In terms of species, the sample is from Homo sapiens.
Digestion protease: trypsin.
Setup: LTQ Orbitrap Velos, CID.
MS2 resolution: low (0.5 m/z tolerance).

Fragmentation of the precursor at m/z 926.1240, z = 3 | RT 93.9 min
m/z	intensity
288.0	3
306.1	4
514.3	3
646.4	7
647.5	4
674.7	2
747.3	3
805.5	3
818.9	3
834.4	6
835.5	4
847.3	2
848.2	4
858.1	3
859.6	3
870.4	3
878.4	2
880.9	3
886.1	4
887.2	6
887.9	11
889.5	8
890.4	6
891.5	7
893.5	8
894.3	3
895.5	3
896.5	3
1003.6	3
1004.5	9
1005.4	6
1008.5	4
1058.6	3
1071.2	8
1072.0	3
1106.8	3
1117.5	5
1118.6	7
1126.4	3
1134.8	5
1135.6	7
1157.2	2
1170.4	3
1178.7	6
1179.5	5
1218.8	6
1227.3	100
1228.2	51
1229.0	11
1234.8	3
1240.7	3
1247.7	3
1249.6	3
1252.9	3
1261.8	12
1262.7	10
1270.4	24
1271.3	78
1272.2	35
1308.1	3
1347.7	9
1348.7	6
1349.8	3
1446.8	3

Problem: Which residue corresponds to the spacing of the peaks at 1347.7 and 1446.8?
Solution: Peak-to-peak difference 99.1; matches valine (V), residue mass 99.1.

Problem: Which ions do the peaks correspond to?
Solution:
y4: 514.3
y5: 646.4
y7: 889.5
y8: 1004.5
y9: 1117.5
y11: 1347.7
y12: 1446.8
y13++: 805.5
y17++: 1071.2
y18++: 1106.8
y20++: 1178.7
y21++: 1227.3
y22++: 1270.4
y23+++: 893.5
b9: 878.4
b18++: 1008.5
y22-H2O++: 1261.8
b3-H2O: 306.1
y8 isotope: 1005.4
y11 isotope: 1348.7

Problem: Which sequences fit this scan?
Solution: VHSPSGALEEC[Carbamidomethyl]YVTEIDQDK[Label:2H(4)]YAVR[Label:13C(6)]
Match confidence: firm, 99%